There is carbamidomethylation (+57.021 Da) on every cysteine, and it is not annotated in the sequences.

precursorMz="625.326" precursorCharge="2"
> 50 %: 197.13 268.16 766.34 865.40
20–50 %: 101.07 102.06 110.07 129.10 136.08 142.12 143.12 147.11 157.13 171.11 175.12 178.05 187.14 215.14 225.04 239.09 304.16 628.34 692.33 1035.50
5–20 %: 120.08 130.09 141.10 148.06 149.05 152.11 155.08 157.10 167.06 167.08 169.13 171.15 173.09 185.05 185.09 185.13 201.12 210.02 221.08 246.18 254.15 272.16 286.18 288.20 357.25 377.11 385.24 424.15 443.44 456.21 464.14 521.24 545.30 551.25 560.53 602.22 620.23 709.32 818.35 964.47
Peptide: LTAVVGSTCDVK
Est. probability: 99%
Other possibilities: nothing close
Calculated mass: 1248.6384 Da; Share of listed intensity explained: 54%; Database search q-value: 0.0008; Observed mass: 1248.637 Da; Peptide ends: one end was not made by the enzyme; Order not shown by the fragments: L1-T2, S7-T8, C9-D10
Annotation: 147.11 y1, 246.18 y2, 521.24 y4, 709.32 y6, 766.34 y7, 865.40 y8, 964.47 y9, 1035.50 y10, 215.14 b2, 286.18 b3, 385.24 b4, 129.10 y1-H2O, 130.09 y1-NH3, 197.13 b2-H2O, 268.16 b3-H2O, 187.14 a2, 357.25 a4, 143.12 int. AV-CO, 155.08 int. TA-H2O, 157.10 int. VG, 171.11 int. AV, 173.09 int. TA, 254.15 int. TAV-H2O, 272.16 int. TAV, 377.11 int. TCD, 464.14 int. STCD

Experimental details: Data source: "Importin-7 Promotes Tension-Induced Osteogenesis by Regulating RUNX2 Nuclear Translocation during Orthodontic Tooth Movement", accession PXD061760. The sample material stems from Rattus norvegicus. Experimental condition: material: bone marrow mesenchymal stem cells (lysate); pull-down: IgG control; extract: immunoprecipitate. Peptides were produced with trypsin as the protease. The spectra were recorded on Q Exactive. The peak lists were processed by MaxQuant, which moves fragments of known charge to their 1+ m/z.